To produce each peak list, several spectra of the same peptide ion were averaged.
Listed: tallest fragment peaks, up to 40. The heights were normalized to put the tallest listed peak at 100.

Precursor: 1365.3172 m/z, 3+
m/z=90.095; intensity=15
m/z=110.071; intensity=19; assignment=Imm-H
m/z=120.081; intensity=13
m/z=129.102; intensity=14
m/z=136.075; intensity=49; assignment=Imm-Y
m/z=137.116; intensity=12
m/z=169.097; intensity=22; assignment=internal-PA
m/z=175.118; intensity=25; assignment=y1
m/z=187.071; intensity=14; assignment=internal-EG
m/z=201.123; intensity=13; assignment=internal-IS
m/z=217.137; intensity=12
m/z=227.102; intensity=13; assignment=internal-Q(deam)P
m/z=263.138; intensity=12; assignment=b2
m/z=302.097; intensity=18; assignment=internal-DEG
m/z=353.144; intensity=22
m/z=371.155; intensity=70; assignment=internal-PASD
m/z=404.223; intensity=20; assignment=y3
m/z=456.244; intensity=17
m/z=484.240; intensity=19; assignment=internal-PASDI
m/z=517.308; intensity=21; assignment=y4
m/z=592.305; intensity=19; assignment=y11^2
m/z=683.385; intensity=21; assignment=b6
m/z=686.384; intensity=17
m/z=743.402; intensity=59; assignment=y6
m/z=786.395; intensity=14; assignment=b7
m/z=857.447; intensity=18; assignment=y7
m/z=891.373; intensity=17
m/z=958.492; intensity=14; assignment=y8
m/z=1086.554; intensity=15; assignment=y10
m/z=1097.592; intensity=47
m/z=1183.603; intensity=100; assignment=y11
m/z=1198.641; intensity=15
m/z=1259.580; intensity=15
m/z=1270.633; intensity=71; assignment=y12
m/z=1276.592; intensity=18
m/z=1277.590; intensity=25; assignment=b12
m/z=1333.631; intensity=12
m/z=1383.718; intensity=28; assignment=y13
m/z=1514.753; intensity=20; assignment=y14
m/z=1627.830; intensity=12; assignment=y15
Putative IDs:
1) YVIGHLCSSSTQ(deam)PASDIYEDEGILMISPGATNPELTQR: very likely
Formula: C176H277N45O63S2
Theoretical neutral mass: 4092.9296 Da
Matched intensity: 75%
Bond coverage: 16 of 37
Source protein: Leucine-specific-binding protein (livK, P04816)
Location: 95-132
Order not fixed by the main ion series: Y1-V2, I3-L6, S8-Q12, P13-I23, G29-A30, P33-E34, T36-Q37

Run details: The sample was prepared from Escherichia coli. For these spectra the fragmentation method was HCD.